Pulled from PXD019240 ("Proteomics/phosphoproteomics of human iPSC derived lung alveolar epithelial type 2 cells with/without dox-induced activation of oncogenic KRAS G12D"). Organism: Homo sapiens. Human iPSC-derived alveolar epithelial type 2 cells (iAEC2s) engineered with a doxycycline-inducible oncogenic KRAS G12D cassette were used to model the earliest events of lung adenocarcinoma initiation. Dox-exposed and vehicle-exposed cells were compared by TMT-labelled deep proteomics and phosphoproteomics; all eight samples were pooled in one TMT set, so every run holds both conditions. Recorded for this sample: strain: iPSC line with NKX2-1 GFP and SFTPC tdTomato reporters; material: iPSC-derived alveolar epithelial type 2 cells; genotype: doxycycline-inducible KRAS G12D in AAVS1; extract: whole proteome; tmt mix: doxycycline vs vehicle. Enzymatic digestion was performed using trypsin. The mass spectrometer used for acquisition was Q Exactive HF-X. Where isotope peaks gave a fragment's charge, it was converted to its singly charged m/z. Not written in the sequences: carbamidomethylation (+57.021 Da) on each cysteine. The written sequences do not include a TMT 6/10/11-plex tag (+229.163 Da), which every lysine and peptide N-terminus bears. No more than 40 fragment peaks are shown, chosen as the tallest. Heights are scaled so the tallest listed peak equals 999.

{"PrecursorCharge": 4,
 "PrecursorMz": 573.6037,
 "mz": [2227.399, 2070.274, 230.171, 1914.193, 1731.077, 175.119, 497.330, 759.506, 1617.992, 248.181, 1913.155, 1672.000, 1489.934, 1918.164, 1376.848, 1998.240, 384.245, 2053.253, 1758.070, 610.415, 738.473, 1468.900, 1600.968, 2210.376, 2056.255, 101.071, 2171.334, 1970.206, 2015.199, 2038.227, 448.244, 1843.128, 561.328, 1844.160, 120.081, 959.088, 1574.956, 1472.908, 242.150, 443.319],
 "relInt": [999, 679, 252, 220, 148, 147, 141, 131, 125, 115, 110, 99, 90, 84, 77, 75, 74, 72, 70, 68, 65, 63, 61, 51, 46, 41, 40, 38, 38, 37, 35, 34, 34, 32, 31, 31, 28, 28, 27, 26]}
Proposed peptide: M(+15.99)AILQIMKELNKR
Estimated confidence: confident
Calculated monoisotopic mass: 2290.3838 Da | Share of listed intensity explained: 35% | Bond coverage: 7 of 12 | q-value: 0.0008 | Source protein: Transcription intermediary factor 1-beta (TRIM28, Q13263) | Residues: 297-309 | Taxon: Homo sapiens | Observed mass: 2290.386 Da | Order taken from the database: M1-A2, M7-E9, L10-K12
Assigned peaks: Q immonium 101.071; y(1) 175.119; tag ion 230.171; b(2)-CH4SO 384.245; b(2) 448.244; b(3)-CH4SO 497.330; b(3) 561.328; b(4)-CH4SO 610.415; b(5)-CH4SO 738.473; y(4) 759.506; y(7) 1376.848; b(9)-CH4SO 1468.900; y(8)-NH3 1472.908; y(8) 1489.934; y(9)-NH3 1600.968; y(9) 1617.992; y(10) 1731.077; y(11) 1844.160